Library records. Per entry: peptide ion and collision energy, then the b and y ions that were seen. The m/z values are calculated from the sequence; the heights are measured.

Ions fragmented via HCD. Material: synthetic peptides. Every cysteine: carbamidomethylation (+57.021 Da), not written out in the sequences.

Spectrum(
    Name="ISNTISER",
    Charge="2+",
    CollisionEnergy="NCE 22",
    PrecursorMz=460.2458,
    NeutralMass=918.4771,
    peak_list={175.12: (3, "y1"), 201.12: (61, "b2"), 304.16: (4, "y2"), 315.17: (6, "b3"), 360.19: (13, "y6^2"), 391.19: (48, "y3"), 403.70: (6, "y7^2"), 416.21: (17, "b4"), 504.28: (43, "y4"), 529.30: (6, "b5"), 605.33: (34, "y5"), 719.37: (100, "y6"), 806.40: (96, "y7")}
)

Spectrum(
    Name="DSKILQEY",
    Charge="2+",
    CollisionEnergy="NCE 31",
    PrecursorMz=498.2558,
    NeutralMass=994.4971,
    peak_list={182.08: (100, "y1"), 203.07: (7, "b2"), 311.12: (4, "y2"), 331.16: (11, "b3"), 343.20: (3, "b6^2"), 439.18: (2, "y3"), 444.25: (40, "b4"), 557.33: (24, "b5"), 685.39: (14, "b6"), 793.45: (8, "y6"), 814.43: (9, "b7")}
)

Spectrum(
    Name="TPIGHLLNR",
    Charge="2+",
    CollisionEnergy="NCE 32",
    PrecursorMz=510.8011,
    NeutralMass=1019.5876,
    peak_list={175.12: (9, "y1"), 199.11: (23, "b2"), 289.16: (7, "y2"), 312.19: (7, "b3"), 326.70: (17, "y5^2"), 355.21: (24, "y6^2"), 369.21: (6, "b4"), 402.25: (16, "y3"), 411.75: (20, "y7^2"), 460.28: (86, "y8^2"), 506.27: (3, "b5"), 515.33: (30, "y4"), 619.36: (2, "b6"), 652.39: (26, "y5"), 709.41: (100, "y6"), 732.44: (1, "b7"), 822.49: (42, "y7"), 919.55: (5, "y8")}
)

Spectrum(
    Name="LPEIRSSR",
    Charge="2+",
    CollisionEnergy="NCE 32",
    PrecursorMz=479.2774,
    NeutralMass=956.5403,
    peak_list={175.12: (20, "y1"), 211.14: (7, "b2"), 262.15: (3, "y2"), 309.69: (100, "y5^2"), 340.19: (13, "b3"), 349.18: (12, "y3"), 374.21: (9, "y6^2"), 422.74: (96, "y7^2"), 618.37: (7, "y5"), 747.41: (7, "y6"), 783.44: (10, "b7"), 844.46: (9, "y7")}
)

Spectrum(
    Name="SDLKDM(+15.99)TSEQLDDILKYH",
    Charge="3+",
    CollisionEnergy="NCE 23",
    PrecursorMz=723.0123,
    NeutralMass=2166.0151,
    peak_list={156.08: (100, "y1"), 319.14: (33, "y2"), 560.32: (67, "y4"), 576.25: (67, "b10^2"), 862.40: (67, "y14^2"), 903.46: (100, "y7"), 1006.48: (67, "b17^2")}
)

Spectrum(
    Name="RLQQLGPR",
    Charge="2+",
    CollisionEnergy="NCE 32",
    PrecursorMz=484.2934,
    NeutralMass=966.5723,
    peak_list={175.12: (67, "y1"), 526.31: (67, "b4"), 639.39: (67, "b5"), 696.42: (100, "b6"), 698.39: (67, "y6"), 811.48: (100, "y7")}
)

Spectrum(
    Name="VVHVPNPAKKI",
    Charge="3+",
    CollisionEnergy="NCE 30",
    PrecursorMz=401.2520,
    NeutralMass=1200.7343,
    peak_list={132.10: (14, "y1"), 199.14: (15, "b2"), 260.20: (34, "y2"), 278.69: (62, "y5^2"), 323.69: (12, "b6^2"), 336.20: (100, "b3"), 384.24: (16, "y7^2"), 388.29: (23, "y3"), 433.78: (14, "y8^2"), 435.27: (53, "b4"), 459.33: (11, "y4"), 502.31: (19, "y9^2"), 532.32: (5, "b5"), 551.84: (5, "y10^2"), 556.38: (50, "y5"), 646.37: (21, "b6"), 670.42: (5, "y6"), 767.48: (43, "y7"), 866.55: (5, "y8")}
)